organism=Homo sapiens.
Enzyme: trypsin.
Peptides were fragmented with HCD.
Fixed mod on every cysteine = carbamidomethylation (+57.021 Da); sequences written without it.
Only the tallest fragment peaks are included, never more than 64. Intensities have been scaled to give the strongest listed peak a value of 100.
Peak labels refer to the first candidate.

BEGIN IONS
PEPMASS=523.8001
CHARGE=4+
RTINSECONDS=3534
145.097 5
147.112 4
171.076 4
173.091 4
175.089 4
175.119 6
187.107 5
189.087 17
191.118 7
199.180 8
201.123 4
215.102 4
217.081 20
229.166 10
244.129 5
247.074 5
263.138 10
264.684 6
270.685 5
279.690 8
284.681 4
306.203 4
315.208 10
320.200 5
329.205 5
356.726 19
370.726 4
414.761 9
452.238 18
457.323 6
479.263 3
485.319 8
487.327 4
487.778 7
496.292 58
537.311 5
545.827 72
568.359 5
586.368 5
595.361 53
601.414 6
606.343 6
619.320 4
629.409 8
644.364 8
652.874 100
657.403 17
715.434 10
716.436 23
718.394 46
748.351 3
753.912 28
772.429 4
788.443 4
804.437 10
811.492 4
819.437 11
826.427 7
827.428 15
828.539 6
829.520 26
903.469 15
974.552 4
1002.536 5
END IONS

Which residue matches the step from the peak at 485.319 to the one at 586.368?
The spacing of 101.049 matches threonine (T), whose residue mass is 101.048.

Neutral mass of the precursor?
Evaluating 4 × (m/z − 1.00728) gives 2091.171 Da.

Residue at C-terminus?
The residue is arginine (R).

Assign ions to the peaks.
175.119 → y1
414.761 → y7(2+)
496.292 → y8(2+)
545.827 → y9(2+)
595.361 → y10(2+)
652.874 → y11(2+)
718.394 → y12(2+)
479.263 → y12(3+)
753.912 → y13(2+)
804.437 → y14(2+)
485.319 → b4
586.368 → b5
657.403 → b6
329.205 → b6(2+)
788.443 → b7
903.469 → b8
452.238 → b8(2+)
1002.536 → b9
370.726 → y6-NH3(2+)
811.492 → y7-NH3
974.552 → y8-NH3
487.778 → y8-NH3(2+)
537.311 → y9-NH3(2+)
644.364 → y11-NH3(2+)
568.359 → b5-H2O
284.681 → b5-H2O(2+)
320.200 → b6-H2O(2+)
457.323 → a4
629.409 → a6
145.097 → int. TA-CO
173.091 → int. TA
187.107 → int. DV-CO
201.123 → int. TV
215.102 → int. DV
247.074 → int. MD
263.138 → int. VY

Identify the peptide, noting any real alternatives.
RKTVTAMDVVYALKRQGR (99%)